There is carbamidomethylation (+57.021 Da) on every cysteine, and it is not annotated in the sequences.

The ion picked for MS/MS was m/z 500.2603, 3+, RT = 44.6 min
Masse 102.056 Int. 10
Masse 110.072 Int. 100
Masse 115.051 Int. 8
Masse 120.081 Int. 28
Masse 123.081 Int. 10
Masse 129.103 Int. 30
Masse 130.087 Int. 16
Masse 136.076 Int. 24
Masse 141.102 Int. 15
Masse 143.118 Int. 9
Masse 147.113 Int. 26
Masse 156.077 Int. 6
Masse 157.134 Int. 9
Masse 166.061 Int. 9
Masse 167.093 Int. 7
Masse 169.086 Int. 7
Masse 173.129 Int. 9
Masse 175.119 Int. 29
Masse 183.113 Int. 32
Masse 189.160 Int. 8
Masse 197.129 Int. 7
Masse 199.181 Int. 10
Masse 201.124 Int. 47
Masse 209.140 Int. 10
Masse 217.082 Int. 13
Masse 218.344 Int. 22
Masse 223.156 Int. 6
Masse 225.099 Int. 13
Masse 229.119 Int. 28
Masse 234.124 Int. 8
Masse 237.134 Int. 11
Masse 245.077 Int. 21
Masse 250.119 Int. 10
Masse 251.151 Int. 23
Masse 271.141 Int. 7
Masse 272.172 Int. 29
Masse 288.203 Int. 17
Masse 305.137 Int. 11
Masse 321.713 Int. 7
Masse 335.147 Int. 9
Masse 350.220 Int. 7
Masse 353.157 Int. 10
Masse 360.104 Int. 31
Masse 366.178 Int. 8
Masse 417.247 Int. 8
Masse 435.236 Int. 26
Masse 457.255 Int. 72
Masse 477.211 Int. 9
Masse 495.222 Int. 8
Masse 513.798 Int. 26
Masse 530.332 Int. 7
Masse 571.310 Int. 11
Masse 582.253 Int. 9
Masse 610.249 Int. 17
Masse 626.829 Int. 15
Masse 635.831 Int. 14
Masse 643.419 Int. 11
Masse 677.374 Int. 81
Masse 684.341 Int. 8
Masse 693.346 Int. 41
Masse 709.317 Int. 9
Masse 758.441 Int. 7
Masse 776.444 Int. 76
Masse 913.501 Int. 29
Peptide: LDEDLHVK[+114.0429]YPR - confident
Mods: a diglycine remnant of ubiquitin on K8
Formula: C66H103N19O21
Monoisotopic mass: 1497.7576 Da
Bonds covered: 10 of 10
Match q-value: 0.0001
Fragment matches:
Masse 102.056 Int. 10 immonium E
Masse 110.072 Int. 100 immonium H
Masse 115.051 Int. 8 ?
Masse 120.081 Int. 28 ?
Masse 123.081 Int. 10 ?
Masse 129.103 Int. 30 ?
Masse 130.087 Int. 16 ?
Masse 136.076 Int. 24 immonium Y
Masse 141.102 Int. 15 ?
Masse 143.118 Int. 9 ?
Masse 147.113 Int. 26 ?
Masse 156.077 Int. 6 ?
Masse 157.134 Int. 9 ?
Masse 166.061 Int. 9 ?
Masse 167.093 Int. 7 ?
Masse 169.086 Int. 7 ?
Masse 173.129 Int. 9 ?
Masse 175.119 Int. 29 y1
Masse 183.113 Int. 32 ?
Masse 189.160 Int. 8 ?
Masse 197.129 Int. 7 ?
Masse 199.181 Int. 10 ?
Masse 201.124 Int. 47 a2
Masse 209.140 Int. 10 int HV-CO
Masse 217.082 Int. 13 int DE-CO
Masse 218.344 Int. 22 ?
Masse 223.156 Int. 6 int LH-CO
Masse 225.099 Int. 13 ?
Masse 229.119 Int. 28 b2
Masse 234.124 Int. 8 ?
Masse 237.134 Int. 11 int HV
Masse 245.077 Int. 21 int DE
Masse 250.119 Int. 10 ?
Masse 251.151 Int. 23 int LH
Masse 271.141 Int. 7 ?
Masse 272.172 Int. 29 y2
Masse 288.203 Int. 17 ?
Masse 305.137 Int. 11 ?
Masse 321.713 Int. 7 ?
Masse 335.147 Int. 9 ?
Masse 350.220 Int. 7 int LHV
Masse 353.157 Int. 10 ?
Masse 360.104 Int. 31 int DED
Masse 366.178 Int. 8 int DLH
Masse 417.247 Int. 8 ?
Masse 435.236 Int. 26 y3
Masse 457.255 Int. 72 y6++
Masse 477.211 Int. 9 ?
Masse 495.222 Int. 8 int EDLH
Masse 513.798 Int. 26 y7++
Masse 530.332 Int. 7 ?
Masse 571.310 Int. 11 y8++
Masse 582.253 Int. 9 ?
Masse 610.249 Int. 17 ?
Masse 626.829 Int. 15 y9-H2O++
Masse 635.831 Int. 14 y9++
Masse 643.419 Int. 11 ?
Masse 677.374 Int. 81 y4
Masse 684.341 Int. 8 y10-H2O++
Masse 693.346 Int. 41 y10++
Masse 709.317 Int. 9 ?
Masse 758.441 Int. 7 ?
Masse 776.444 Int. 76 y5
Masse 913.501 Int. 29 y6

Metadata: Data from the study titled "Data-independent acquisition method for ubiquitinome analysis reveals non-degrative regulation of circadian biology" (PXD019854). Species of origin: Homo sapiens. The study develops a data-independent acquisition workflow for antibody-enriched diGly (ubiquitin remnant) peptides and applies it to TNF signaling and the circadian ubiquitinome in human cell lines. Conditions of this sample: strain: U2OS; material: cells; treatment: MG132 (proteasome inhibitor); dose: 10 µM; time: 4 h; medium: DMEM with 10% fetal bovine serum; extract: diGly (K-ε-GG) antibody enrichment; fraction: pool P1. Protein digestion was performed with trypsin. Precursors were fragmented using HCD; instrument: Q Exactive.